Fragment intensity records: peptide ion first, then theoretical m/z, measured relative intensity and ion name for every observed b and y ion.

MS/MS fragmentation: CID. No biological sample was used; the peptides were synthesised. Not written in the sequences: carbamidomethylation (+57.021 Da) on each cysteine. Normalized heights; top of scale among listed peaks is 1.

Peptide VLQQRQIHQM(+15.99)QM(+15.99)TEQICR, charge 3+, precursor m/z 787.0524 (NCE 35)
1734.77 ... 0.002 <y13>
1606.71 ... 0.002 <y12>
1493.63 ... 0.010 <y11>
1406.73 ... 0.003 <b11>
1356.57 ... 0.122 <y10>
1278.67 ... 0.026 <b10>
1228.51 ... 0.248 <y9>
1131.64 ... 0.134 <b9>
1130.54 ... 0.030 <y17++>
1093.02 ... 0.126 <b17++>
1081.48 ... 0.212 <y8>
1074.00 ... 0.238 <y16++>
1013.00 ... 0.225 <b16++>
1009.97 ... 0.203 <y15++>
1003.58 ... 1.000 <b8>
956.46 ... 0.155 <b15++>
953.42 ... 0.204 <y7>
945.94 ... 0.066 <y14++>
892.43 ... 0.253 <b14++>
867.89 ... 0.449 <y13++>
866.52 ... 0.904 <b7>
827.91 ... 0.159 <b13++>
806.38 ... 0.421 <y6>
803.86 ... 0.049 <y12++>
777.39 ... 0.528 <b12++>
753.44 ... 0.424 <b6>
747.32 ... 0.987 <y11++>
705.33 ... 0.368 <y5>
703.87 ... 0.360 <b11++>
678.79 ... 0.179 <y10++>
639.84 ... 0.230 <b10++>
625.38 ... 0.186 <b5>
614.76 ... 0.117 <y9++>
576.29 ... 0.580 <y4>
566.32 ... 0.843 <b9++>
541.24 ... 0.065 <y8++>
502.29 ... 0.468 <b8++>
477.21 ... 0.044 <y7++>
469.28 ... 0.037 <b4>
448.23 ... 0.149 <y3>
433.76 ... 0.030 <b7++>
377.22 ... 0.038 <b6++>
353.17 ... 0.009 <y5++>
341.22 ... 0.078 <b3>
335.15 ... 0.197 <y2>
313.19 ... 0.014 <b5++>

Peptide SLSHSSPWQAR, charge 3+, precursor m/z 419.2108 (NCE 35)
882.41 ... 0.006 <b8>
831.41 ... 0.005 <y7>
744.38 ... 0.014 <y6>
696.33 ... 0.028 <b7>
657.35 ... 0.089 <y5>
599.28 ... 0.231 <b6>
584.80 ... 0.035 <y10++>
560.29 ... 0.126 <y4>
541.26 ... 0.020 <b10++>
528.25 ... 1.000 <y9++>
512.25 ... 0.019 <b5>
505.74 ... 0.230 <b9++>
441.71 ... 0.314 <b8++>
425.21 ... 0.008 <b4>
374.21 ... 0.598 <y3>
372.69 ... 0.049 <y6++>
348.67 ... 0.078 <b7++>
329.18 ... 0.710 <y5++>
300.14 ... 0.057 <b6++>
288.16 ... 0.052 <b3>
246.16 ... 0.188 <y2>
213.11 ... 0.018 <b4++>
201.12 ... 0.175 <b2>
187.61 ... 0.042 <y3++>
175.12 ... 0.056 <y1>
123.58 ... 0.002 <y2++>

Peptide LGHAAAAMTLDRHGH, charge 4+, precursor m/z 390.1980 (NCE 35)
824.41 ... 0.004 <b9>
734.37 ... 0.005 <y6>
723.36 ... 0.032 <b8>
694.34 ... 0.004 <y13++>
625.81 ... 0.054 <y12++>
621.29 ... 0.027 <y5>
592.32 ... 0.334 <b7>
590.29 ... 0.027 <y11++>
554.77 ... 0.326 <y10++>
526.76 ... 0.023 <b11++>
521.28 ... 0.250 <b6>
519.25 ... 0.541 <y9++>
506.26 ... 0.035 <y4>
483.73 ... 0.800 <y8++>
469.25 ... 0.073 <b10++>
468.24 ... 0.152 <b14+++>
463.23 ... 0.050 <y13+++>
450.25 ... 0.111 <b5>
449.23 ... 0.035 <b13+++>
418.21 ... 1.000 <y7++>
417.54 ... 0.033 <y12+++>
412.71 ... 0.026 <b9++>
393.86 ... 0.001 <y11+++>
379.21 ... 0.081 <b4>
370.18 ... 0.112 <y10+++>
367.69 ... 0.195 <y6++>
362.18 ... 0.065 <b8++>
350.16 ... 0.044 <y3>
346.50 ... 0.239 <y9+++>
322.82 ... 0.324 <y8+++>
311.15 ... 0.041 <y5++>
308.17 ... 0.030 <b3>
296.66 ... 0.103 <b7++>
279.14 ... 0.097 <y7+++>
261.15 ... 0.071 <b6++>
253.63 ... 0.118 <y4++>
245.46 ... 0.008 <y6+++>
225.63 ... 0.070 <b5++>
213.10 ... 0.043 <y2>
190.11 ... 0.010 <b4++>
171.11 ... 0.005 <b2>
169.42 ... 0.009 <y4+++>
156.08 ... 0.066 <y1>

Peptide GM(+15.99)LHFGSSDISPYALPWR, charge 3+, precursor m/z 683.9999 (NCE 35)
1592.74 ... 0.002 <b15>
1479.66 ... 0.002 <b14>
1408.62 ... 0.001 <b13>
1217.63 ... 0.002 <y10>
1148.50 ... 0.503 <b11>
1102.60 ... 0.005 <y9>
1061.47 ... 0.204 <b10>
996.99 ... 0.002 <y17++>
989.52 ... 0.167 <y8>
948.39 ... 0.068 <b9>
938.44 ... 0.031 <b17++>
923.47 ... 0.005 <y16++>
902.49 ... 0.738 <y7>
866.93 ... 0.006 <y15++>
845.40 ... 0.018 <b16++>
833.36 ... 0.013 <b8>
805.44 ... 0.129 <y6>
798.40 ... 0.022 <y14++>
796.87 ... 0.330 <b15++>
746.33 ... 0.012 <b7>
740.33 ... 0.372 <b14++>
724.86 ... 0.017 <y13++>
704.81 ... 0.087 <b13++>
696.35 ... 0.034 <y12++>
659.30 ... 0.015 <b6>
642.37 ... 0.269 <y5>
623.28 ... 0.065 <b12++>
609.32 ... 0.025 <y10++>
602.28 ... 0.016 <b5>
574.76 ... 0.485 <b11++>
571.34 ... 0.295 <y4>
551.81 ... 0.063 <y9++>
531.24 ... 0.182 <b10++>
495.26 ... 0.287 <y8++>
474.70 ... 0.036 <b9++>
458.25 ... 0.529 <y3>
455.21 ... 0.009 <b4>
451.75 ... 1.000 <y7++>
417.18 ... 0.014 <b8++>
403.22 ... 0.014 <y6++>
361.20 ... 0.011 <y2>
330.15 ... 0.007 <b6++>
318.15 ... 0.003 <b3>
301.64 ... 0.003 <b5++>
286.17 ... 0.002 <y4++>
229.63 ... 0.004 <y3++>
228.11 ... 0.004 <b4++>

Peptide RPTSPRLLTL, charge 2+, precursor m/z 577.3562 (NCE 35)
1022.61 ... 0.003 <b9>
997.60 ... 1.000 <y9>
921.56 ... 0.005 <b8>
900.55 ... 0.146 <y8>
808.48 ... 0.008 <b7>
799.50 ... 0.125 <y7>
712.47 ... 0.118 <y6>
695.39 ... 0.027 <b6>
615.42 ... 0.016 <y5>
539.29 ... 0.056 <b5>
511.81 ... 0.420 <b9++>
499.31 ... 0.221 <y9++>
461.29 ... 0.175 <b8++>
459.32 ... 0.020 <y4>
450.78 ... 0.009 <y8++>
442.24 ... 0.091 <b4>
404.74 ... 0.066 <b7++>
400.26 ... 0.008 <y7++>
356.74 ... 0.016 <y6++>
355.21 ... 0.014 <b3>
348.20 ... 0.304 <b6++>
346.23 ... 0.007 <y3>
308.21 ... 0.001 <y5++>
270.15 ... 0.007 <b5++>
254.16 ... 0.058 <b2>
233.15 ... 0.145 <y2>

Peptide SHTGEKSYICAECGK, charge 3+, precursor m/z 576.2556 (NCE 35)
1344.59 ... 0.004 <y11>
1163.52 ... 0.006 <b10>
1087.45 ... 0.021 <y9>
1003.48 ... 0.012 <b9>
1000.42 ... 0.013 <y8>
890.40 ... 0.029 <b8>
837.36 ... 0.191 <y7>
820.36 ... 0.036 <y14++>
790.83 ... 0.785 <b14++>
762.32 ... 0.069 <b13++>
751.83 ... 1.000 <y13++>
727.34 ... 0.122 <b7>
724.28 ... 0.287 <y6>
701.31 ... 0.736 <y12++>
682.30 ... 0.088 <b12++>
672.80 ... 0.071 <y11++>
640.30 ... 0.077 <b6>
617.78 ... 0.059 <b11++>
608.28 ... 0.064 <y10++>
582.26 ... 0.002 <b10++>
564.24 ... 0.558 <y5>
544.23 ... 0.245 <y9++>
512.21 ... 0.156 <b5>
502.25 ... 0.071 <b9++>
493.21 ... 0.159 <y4>
445.70 ... 0.025 <b8++>
419.18 ... 0.114 <y7++>
364.17 ... 0.115 <b7++>
364.16 ... 0.115 <y3>
362.64 ... 0.061 <y6++>
326.15 ... 0.085 <b3>
320.66 ... 0.004 <b6++>
282.63 ... 0.012 <y5++>
256.61 ... 0.011 <b5++>
247.11 ... 0.019 <y4++>
225.10 ... 0.230 <b2>
204.13 ... 0.028 <y2>

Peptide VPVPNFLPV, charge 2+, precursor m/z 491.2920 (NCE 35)
882.51 ... 0.003 <y8>
864.50 ... 0.014 <b8>
767.45 ... 1.000 <b7>
686.39 ... 0.022 <y6>
654.36 ... 0.031 <b6>
589.33 ... 0.034 <y5>
507.29 ... 0.005 <b5>
475.29 ... 0.131 <y4>
393.25 ... 0.026 <b4>
328.22 ... 0.028 <y3>
296.20 ... 0.013 <b3>
215.14 ... 0.599 <y2>
197.13 ... 0.003 <b2>